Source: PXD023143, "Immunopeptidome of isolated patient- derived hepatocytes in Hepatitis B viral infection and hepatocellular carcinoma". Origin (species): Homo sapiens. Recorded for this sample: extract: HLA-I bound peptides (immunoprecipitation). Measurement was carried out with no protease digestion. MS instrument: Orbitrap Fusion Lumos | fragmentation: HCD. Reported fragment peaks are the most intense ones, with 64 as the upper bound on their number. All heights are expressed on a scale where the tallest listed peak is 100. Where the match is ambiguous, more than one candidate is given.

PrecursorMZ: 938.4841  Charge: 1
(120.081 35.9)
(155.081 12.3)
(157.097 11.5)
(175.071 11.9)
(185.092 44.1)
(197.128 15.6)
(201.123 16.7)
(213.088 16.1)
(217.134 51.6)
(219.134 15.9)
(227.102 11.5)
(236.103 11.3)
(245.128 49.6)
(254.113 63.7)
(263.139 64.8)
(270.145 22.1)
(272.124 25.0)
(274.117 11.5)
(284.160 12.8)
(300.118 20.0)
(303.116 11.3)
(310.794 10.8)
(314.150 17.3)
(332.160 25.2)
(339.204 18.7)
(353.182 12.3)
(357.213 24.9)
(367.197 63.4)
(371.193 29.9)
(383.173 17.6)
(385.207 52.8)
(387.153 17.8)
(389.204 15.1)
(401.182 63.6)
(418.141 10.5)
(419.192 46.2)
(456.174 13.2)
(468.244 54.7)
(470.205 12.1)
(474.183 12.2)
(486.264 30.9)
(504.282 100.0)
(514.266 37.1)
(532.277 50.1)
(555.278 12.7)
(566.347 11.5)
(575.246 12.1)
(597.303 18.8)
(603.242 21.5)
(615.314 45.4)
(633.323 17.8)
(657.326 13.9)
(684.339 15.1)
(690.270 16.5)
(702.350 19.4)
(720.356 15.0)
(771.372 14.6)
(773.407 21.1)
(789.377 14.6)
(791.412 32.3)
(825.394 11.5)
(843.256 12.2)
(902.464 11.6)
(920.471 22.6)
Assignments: 219.134: y2 +SL, 791.412: y8, 245.128: b2 +FP, 332.160: b3 +S, 419.192: b4 +S, 532.277: b5 +L, 633.323: b6 +T, 720.356: b7 +S, 201.123: y2-H2O, 389.204: y4-H2O, 773.407: y8-H2O, 401.182: b4-H2O, 514.266: b5-H2O, 615.314: b6-H2O, 702.350: b7-H2O, 789.377: b8-H2O, 217.134: a2, 504.282: a5, 920.471: parent-H2O, 254.113: internal PSS-H2O, 272.124: internal PSS, 385.207: internal PSSL, 120.081: immonium F
Rank 1: FPSSLTSSL, probability 99%
Modifications: none
Precursor error: +1.2 ppm
Intensity explained: 51%
Backbone bonds with an ion: 7 of 8
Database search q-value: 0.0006
From protein: Tectonic-1 (TCTN1, Q2MV58)
Position in protein: 222-230